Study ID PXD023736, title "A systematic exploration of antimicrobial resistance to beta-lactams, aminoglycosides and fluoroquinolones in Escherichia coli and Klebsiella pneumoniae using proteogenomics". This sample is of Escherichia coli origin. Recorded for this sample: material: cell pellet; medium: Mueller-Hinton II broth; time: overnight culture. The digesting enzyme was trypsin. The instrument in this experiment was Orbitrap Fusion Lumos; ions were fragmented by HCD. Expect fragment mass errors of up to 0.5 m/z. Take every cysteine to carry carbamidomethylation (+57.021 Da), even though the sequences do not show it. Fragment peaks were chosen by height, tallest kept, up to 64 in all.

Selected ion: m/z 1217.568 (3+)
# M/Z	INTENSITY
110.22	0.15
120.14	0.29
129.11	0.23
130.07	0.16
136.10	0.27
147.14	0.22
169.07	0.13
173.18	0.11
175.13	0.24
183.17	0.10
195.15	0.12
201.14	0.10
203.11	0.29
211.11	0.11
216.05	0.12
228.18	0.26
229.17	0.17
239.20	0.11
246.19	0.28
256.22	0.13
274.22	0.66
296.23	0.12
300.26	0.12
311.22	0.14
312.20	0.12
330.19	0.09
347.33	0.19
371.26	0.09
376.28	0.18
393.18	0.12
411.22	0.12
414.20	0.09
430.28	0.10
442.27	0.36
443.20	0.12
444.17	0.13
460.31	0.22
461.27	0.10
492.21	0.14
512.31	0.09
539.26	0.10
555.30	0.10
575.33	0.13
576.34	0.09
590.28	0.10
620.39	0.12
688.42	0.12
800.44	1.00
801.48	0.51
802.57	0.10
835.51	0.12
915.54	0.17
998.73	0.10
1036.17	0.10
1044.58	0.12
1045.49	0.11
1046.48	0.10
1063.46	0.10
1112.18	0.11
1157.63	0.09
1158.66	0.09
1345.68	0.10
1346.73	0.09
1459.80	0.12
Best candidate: INTDCDKTDGFVITHGTDTMEETAYFLDLTVK (prob. 90%)
Mods: only the fixed ones; Matched intensity: 35%; Backbone bonds with an ion: 12 of 31; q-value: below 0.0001; Organism: Escherichia coli; Observed mass: 3649.682 Da
Peak identities:
m/z 110.22: Imm-H
m/z 120.14: Imm-F
m/z 129.11: y(1)-H2O
m/z 136.10: Imm-Y
m/z 147.14: y(1)
m/z 211.11: b(2)-NH3
m/z 228.18: b(2)
m/z 246.19: y(2)
m/z 311.22: b(3)-H2O
m/z 330.19: y(3)-NH3
m/z 347.33: y(3)
m/z 442.27: y(4)-H2O
m/z 443.20: y(4)-H2O 13C
m/z 444.17: b(4)
m/z 460.31: y(4)
m/z 575.33: y(5)
m/z 688.42: y(6)
m/z 835.51: y(7)
m/z 1036.17: y(18)++
m/z 1063.46: b(9)
m/z 1112.18: b(20)++